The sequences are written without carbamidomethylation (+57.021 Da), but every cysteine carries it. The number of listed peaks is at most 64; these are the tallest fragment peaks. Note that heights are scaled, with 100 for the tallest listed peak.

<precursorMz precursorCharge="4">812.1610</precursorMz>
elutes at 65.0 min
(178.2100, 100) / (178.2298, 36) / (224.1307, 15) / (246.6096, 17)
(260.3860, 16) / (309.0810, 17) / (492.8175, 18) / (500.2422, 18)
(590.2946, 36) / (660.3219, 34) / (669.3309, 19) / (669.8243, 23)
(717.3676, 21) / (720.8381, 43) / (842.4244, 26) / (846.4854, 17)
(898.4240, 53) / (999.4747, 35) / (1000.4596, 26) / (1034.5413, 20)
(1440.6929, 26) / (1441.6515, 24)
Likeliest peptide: ALSDHHIYLEGTLLK(+114.04)PNMVTPGHACTQK, weak, 60%
What each peak is:
(178.2100, 100) "?" / (178.2298, 36) "?" / (224.1307, 15) "?" / (246.6096, 17) "?"
(260.3860, 16) "?" / (309.0810, 17) "?" / (492.8175, 18) "?" / (500.2422, 18) "y9++"
(590.2946, 36) "b10++" / (660.3219, 34) "b12-H2O++" / (669.3309, 19) "b12++" / (669.8243, 23) "?"
(717.3676, 21) "?" / (720.8381, 43) "y13++" / (842.4244, 26) "?" / (846.4854, 17) "?"
(898.4240, 53) "y8" / (999.4747, 35) "y9" / (1000.4596, 26) "?" / (1034.5413, 20) "?"
(1440.6929, 26) "y13" / (1441.6515, 24) "?"

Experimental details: The sample was prepared from Homo sapiens. The proteins had been digested by trypsin. Instrument = Orbitrap Fusion Lumos; fragmentation = HCD.